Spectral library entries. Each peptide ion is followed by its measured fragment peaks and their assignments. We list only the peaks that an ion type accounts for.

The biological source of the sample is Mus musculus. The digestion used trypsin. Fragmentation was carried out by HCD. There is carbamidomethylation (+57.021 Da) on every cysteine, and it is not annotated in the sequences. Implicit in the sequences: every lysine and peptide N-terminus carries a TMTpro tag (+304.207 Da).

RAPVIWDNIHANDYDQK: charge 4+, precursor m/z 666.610
136.076 7 immonium Y
209.103 7 internal-HA
301.114 7 internal-AND
305.214 13 tag ion
421.283 6 b5(2+)
438.173 8 internal-HAND
451.320 56 y1
502.956 23 b10(3+)
515.326 8 b2-17
526.634 14 b11(3+)
562.352 18 y2-17
564.648 10 b12(3+)
571.836 37 b7(2+)
579.379 40 y2
602.991 49 b13(3+)
628.858 87 b8(2+)
647.820 8 y8(2+)
657.346 12 b14(3+)
662.109 12 precursor-18(4+)
662.357 20 precursor-17(4+)
662.605 28 precursor-17(4+) M+1
685.400 100 b9(2+)
694.406 47 y3
695.689 24 b15(3+)
711.445 7 b4-17
753.929 19 b10(2+)
857.469 31 y4
903.981 7 b13(2+)
972.496 16 y5
1086.538 33 y6
1142.665 9 b7
1157.577 20 y7
1256.706 9 b8
1341.797 8 a9
1369.794 10 b9
Certainty: firm

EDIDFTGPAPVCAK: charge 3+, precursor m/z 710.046
120.081 39 immonium F
141.102 9 internal-PA-28
155.081 13 internal-GP
169.097 7 internal-PA
169.134 51 internal-PV-28
197.128 21 internal-PV
226.119 9 internal-GPA
266.150 4 internal-PAP
305.214 5 tag ion
341.698 13 y3(2+)
357.159 14 internal-PVC
434.257 8 b1
439.758 55 y5(2+)
451.320 41 y1
522.357 42 y2
523.804 5 y7(2+)
549.284 30 b2
552.315 4 y8(2+)
662.368 22 b3
682.388 100 y3
777.395 80 b4
781.456 19 y4
878.509 92 y5
896.468 5 a5
924.463 28 b5
949.547 7 y6
1007.500 16 b6-18
1025.511 26 b6
1046.597 7 y7
1064.522 15 b7-18
1082.532 61 b7
1179.585 4 b8
1222.627 8 a9
1250.624 31 b9
Certainty: firm

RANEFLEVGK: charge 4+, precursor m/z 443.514
120.081 15 immonium F
157.097 2 internal-VG
226.164 16 y1(2+)
243.135 1 internal-LE
254.675 8 y2(2+)
304.209 2 y3(2+)
305.215 13 tag ion
323.702 2 b3(2+)
379.710 1 b4-17(2+)
388.223 26 b4(2+)
451.321 23 y1
461.758 41 b5(2+)
508.342 89 y2
518.300 45 b6(2+)
573.816 2 b7-18(2+)
582.820 100 b7(2+)
607.411 11 y3
629.370 1 b3-17
632.356 2 b8(2+)
718.444 2 y4-18
758.413 4 b4-17
775.440 3 b4
894.513 1 a5
905.482 3 b5-17
922.509 7 b5
1007.598 2 a6
1035.591 3 b6
1164.636 3 b7
Certainty: firm

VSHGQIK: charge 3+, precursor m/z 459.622
305.214 16 tag ion
314.691 12 b3(2+)
343.201 12 b4(2+)
404.284 9 b1
407.231 23 b5(2+)
451.321 100 y1
473.305 6 b2-18
491.315 27 b2
564.404 25 y2
685.396 6 b4
692.462 5 y3
749.485 16 y4
Certainty: firm